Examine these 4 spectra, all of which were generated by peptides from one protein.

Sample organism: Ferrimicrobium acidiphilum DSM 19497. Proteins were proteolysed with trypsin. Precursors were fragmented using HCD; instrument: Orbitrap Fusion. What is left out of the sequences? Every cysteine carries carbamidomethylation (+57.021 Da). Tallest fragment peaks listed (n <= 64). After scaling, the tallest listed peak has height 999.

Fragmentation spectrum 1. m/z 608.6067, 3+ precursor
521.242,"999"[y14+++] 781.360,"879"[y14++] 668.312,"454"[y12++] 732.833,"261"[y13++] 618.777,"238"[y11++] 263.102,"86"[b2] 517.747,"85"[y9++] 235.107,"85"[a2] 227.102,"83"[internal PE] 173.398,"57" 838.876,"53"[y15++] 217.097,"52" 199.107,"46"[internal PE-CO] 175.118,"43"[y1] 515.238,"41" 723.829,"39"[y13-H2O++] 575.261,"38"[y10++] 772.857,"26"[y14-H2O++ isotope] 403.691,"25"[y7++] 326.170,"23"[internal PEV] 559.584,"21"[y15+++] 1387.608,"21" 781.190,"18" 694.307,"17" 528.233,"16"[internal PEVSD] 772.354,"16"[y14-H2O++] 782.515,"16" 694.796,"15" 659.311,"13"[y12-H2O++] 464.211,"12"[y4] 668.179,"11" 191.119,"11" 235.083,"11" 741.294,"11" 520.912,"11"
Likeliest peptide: FDPEVSDLDRGESSDR
Match confidence: almost certain, 99%

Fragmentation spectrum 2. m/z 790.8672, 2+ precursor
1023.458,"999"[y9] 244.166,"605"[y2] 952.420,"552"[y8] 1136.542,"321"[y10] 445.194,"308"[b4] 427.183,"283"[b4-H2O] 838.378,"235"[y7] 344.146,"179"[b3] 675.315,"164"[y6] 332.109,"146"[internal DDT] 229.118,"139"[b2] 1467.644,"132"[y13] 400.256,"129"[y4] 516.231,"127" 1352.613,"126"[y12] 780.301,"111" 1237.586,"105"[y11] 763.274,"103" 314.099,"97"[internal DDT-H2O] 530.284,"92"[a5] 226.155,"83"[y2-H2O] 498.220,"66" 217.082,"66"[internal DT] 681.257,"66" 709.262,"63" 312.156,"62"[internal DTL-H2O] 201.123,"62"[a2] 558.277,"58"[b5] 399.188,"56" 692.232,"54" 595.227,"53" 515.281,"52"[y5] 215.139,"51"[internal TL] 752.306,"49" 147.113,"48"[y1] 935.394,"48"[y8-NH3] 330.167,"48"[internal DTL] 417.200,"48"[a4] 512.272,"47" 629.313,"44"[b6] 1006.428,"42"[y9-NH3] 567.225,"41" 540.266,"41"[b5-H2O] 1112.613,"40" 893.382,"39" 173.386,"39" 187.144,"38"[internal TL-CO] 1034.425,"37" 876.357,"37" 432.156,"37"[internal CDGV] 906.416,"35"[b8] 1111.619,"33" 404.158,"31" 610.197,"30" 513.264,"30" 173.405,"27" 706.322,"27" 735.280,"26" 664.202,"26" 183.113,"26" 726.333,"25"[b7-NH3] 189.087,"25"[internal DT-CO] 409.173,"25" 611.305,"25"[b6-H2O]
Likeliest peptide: IDDTLANYCDGVPK
Match confidence: almost certain, 99%

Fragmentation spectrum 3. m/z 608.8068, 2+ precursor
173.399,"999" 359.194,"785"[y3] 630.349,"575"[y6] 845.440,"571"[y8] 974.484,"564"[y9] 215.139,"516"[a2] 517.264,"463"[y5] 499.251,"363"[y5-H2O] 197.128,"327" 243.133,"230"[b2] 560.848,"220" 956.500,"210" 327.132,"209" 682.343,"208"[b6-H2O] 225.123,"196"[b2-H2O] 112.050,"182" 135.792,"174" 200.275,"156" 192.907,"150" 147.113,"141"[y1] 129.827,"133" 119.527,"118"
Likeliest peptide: ELESQLGTPDK
Match confidence: almost certain, 99%

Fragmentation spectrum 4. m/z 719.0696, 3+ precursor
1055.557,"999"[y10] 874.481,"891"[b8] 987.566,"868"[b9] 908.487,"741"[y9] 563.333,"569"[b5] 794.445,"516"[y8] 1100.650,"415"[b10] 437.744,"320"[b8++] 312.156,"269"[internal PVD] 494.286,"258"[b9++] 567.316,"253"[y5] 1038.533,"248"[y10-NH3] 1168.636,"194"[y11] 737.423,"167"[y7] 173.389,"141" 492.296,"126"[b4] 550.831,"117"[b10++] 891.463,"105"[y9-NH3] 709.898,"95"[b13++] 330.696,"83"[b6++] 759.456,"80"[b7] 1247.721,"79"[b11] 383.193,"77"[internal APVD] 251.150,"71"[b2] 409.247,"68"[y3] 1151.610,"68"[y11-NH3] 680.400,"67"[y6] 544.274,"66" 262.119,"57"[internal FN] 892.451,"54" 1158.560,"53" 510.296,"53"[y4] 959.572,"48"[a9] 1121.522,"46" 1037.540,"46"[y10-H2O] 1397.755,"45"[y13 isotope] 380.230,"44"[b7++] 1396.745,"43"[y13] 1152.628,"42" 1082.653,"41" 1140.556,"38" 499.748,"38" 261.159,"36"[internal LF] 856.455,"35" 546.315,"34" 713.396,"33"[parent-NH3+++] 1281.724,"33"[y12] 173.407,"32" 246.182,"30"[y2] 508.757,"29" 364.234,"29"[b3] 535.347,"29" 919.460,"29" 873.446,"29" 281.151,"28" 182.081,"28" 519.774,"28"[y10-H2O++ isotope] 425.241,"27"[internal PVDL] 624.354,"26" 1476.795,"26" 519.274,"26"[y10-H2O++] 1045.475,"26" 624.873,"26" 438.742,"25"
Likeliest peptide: HILQAPVDLLFNGGIGTYVK
Match confidence: almost certain, 99%

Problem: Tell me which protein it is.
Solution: NAD-specific glutamate dehydrogenase (gdhB, A0A0D8FYP6).